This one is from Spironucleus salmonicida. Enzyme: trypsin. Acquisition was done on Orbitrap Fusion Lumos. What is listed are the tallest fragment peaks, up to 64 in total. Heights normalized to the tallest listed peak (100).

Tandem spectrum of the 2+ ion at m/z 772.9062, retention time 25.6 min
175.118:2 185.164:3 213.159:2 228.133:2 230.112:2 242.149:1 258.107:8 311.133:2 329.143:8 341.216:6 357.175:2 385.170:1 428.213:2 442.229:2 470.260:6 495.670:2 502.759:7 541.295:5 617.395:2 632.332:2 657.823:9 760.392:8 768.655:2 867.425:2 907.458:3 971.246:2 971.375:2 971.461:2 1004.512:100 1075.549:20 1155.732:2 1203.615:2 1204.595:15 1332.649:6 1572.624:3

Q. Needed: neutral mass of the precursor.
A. 1543.798 Da [(m/z − 1.00728) × 2].

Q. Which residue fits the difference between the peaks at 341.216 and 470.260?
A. They sit 129.044 apart, and that matches glutamate (E) (residue mass 129.043).

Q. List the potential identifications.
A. LVQEAPFGATQLDR 99%

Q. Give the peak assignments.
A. y1 175.118, y5 632.332, y7 760.392, y8 907.458, y9 1004.512, y9++ 502.759, y10 1075.549, y11 1204.595, y12 1332.649, b2 213.159, b3 341.216, b4 470.260, b5 541.295, y12-H2O++ 657.823, a2 185.164, internal VQ 228.133, internal TQ 230.112, internal QL 242.149, internal QE 258.107, internal QEA-H2O 311.133, internal QEA 329.143, internal VQE 357.175, internal VQEA 428.213

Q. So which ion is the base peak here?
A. Ion: y9. m/z: 1004.512. Corresponds to the last 9 residues (PFGATQLDR), charge 1+.